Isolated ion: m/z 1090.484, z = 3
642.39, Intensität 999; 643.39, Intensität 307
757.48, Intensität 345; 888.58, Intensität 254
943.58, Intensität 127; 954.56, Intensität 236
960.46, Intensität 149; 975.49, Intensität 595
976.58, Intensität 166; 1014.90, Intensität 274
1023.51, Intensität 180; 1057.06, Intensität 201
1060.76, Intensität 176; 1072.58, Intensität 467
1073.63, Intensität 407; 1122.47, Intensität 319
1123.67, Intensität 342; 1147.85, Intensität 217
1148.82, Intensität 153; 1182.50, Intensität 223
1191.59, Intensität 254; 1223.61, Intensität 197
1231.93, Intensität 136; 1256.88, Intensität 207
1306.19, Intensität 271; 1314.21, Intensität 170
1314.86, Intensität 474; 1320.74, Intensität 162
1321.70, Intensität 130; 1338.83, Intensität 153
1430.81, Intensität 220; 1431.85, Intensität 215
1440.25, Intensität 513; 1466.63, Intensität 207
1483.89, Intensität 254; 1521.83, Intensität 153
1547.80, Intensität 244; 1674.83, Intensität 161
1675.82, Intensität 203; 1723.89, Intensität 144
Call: AGVYPEKDQAENEDGAQENTFSMDPQLER with an M+1 precursor (confidence 0.30); alternatively AGVYPEKDQAEN[Deamidated]EDGAQENTFSMDPQLER (confidence 0.15); alternatively AGVYPEKDQAENEDGAQEN[Deamidated]TFSMDPQLER (confidence 0.15); alternatively AGVYPEKDQAENEDGAQ[Deamidated]ENTFSMDPQLER (confidence 0.10)
Ions assigned (best match):
  642.39 y5
  643.39 y5 iso1
  757.48 y6
  888.58 y7
  960.46 y25 3+ or a9
  975.49 y8
  976.58 y8 iso1
  1023.51 b19 2+
  1122.47 y9
  1147.85 b21 2+
  1182.50 b22-NH3 2+ or b22-H2O 2+
  1223.61 y10
  1256.88 b23 2+
  1314.21 b24 2+
  1320.74 y11-NH3
  1321.70 y11-NH3 iso1
  1430.81 y25-H2O 2+
  1466.63 y12
  1547.80 b28 2+
  1674.83 b16
  1675.82 b16 iso1

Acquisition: The sample material stems from Homo sapiens. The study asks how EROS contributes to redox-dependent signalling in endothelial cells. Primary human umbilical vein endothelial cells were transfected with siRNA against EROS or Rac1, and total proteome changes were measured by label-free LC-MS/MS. Recorded for this sample: strain: HUVEC; material: cells. The protease used was trypsin. Fragmentation: CID; instrument: LTQ Orbitrap Elite. Low-resolution MS/MS; allow 0.5 m/z on fragment masses.